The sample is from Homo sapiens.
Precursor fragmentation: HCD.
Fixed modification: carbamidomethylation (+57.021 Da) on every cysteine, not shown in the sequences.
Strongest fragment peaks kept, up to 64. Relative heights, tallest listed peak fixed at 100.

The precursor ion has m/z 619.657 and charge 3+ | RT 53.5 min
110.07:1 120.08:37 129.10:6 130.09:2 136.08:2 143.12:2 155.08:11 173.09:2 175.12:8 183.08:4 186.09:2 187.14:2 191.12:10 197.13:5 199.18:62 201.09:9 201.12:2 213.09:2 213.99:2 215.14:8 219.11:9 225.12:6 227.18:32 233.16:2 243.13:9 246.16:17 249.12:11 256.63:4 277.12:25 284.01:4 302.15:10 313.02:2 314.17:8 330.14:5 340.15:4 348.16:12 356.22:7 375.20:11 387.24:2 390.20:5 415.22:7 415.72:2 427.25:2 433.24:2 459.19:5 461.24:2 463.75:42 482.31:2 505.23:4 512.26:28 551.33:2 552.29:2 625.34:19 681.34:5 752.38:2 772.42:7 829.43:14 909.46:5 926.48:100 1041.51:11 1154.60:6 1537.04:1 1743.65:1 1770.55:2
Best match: ILEAFELDPGFIHEAR - 99%
Modified residues: none; Formula: C86H129N21O25; Explained intensity: 91%; Bonds covered: 13 of 15; Source protein: Interleukin-9 receptor (IL9R, Q01113); Protein positions: 208-223; Protein's organism: Homo sapiens; Precursor neutral mass: 1855.949 Da; Residues the ladder does not order: F5-E6
Assignments: immonium H (110.07), immonium F (120.08), int(PG) (155.08), int(EA-CO) (173.09), y1 (175.12), int(EA-H2O) (183.08), int(AF-CO) (191.12), a2 (199.18), int(EA) (201.09), int(DP) (213.09), int(LE-CO) (215.14), int(AF) (219.11), int(LE-H2O) (225.12), b2 (227.18), int(LE) (243.13), y2 (246.16), int(FE-CO) (249.12), y4^2 (256.63), int(FE) (277.12), int(PGF) (302.15), int(LEA) (314.17), int(EAF-H2O) (330.14), int(EAF) (348.16), b3 (356.22), y3 (375.20), int(FEL) (390.20), y7^2 (415.22), b4 (427.25), int(LEAF) (461.24), y8^2 (463.75), int(FELD) (505.23), y4 (512.26), int(PGFIH) (552.29), y5 (625.34), int(PGFIHE) (681.34), y6 (772.42), y7 (829.43), y8-NH3 (909.46), y8 (926.48), y9 (1041.51), y10 (1154.60)